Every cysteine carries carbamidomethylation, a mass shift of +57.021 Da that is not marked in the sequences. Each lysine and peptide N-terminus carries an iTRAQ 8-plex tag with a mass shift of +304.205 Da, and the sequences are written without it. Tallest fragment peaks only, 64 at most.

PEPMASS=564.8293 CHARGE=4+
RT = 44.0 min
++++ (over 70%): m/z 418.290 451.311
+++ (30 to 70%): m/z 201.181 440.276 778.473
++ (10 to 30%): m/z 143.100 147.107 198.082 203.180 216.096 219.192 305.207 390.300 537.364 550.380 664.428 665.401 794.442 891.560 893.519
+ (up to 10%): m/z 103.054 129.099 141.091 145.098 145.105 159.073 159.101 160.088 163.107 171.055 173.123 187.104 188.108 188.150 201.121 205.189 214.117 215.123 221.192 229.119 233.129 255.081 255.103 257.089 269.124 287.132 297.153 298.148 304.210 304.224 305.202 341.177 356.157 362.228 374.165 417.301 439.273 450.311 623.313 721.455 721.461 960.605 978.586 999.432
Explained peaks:
- 451.311: y1
- 550.380: y2
- 665.401: y3
- 794.442: y4
- 893.519: y5
- 418.290: b1
- 664.428: b3
- 721.455: b4
- 778.473: b5
- 891.560: b6
- 978.586: b7
- 390.300: a1
- 537.364: a2
- 159.073: internal SA
- 201.121: internal LS
- 214.117: internal VGG
- 216.096: internal NT
- 229.119: internal VE
- 269.124: internal ANT-18
- 287.132: internal ANT
- 374.165: internal SANT
Best candidate: IFVGGLSANTVVEDVK (confidence 99%)
Bonds covered: 11 of 15
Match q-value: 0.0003
Measured neutral mass: 2255.288 Da
Order not shown by the fragments: F2-V3, A8-V11

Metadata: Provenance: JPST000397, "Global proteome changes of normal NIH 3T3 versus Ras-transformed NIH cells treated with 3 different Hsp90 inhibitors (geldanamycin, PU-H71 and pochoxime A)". The origin of the sample is Mus musculus. The sample: material: cultured fibroblast cells; time: 24 h treatment; medium: DMEM with 10% fetal bovine serum; mixed in run: normal NIH-3T3 and Ras-transformed NIH-3T3 cells treated with vehicle (DMSO), geldanamycin, PU-H71 or pochoxime A. Digestion enzyme: trypsin. Source instrument: TripleTOF 5600.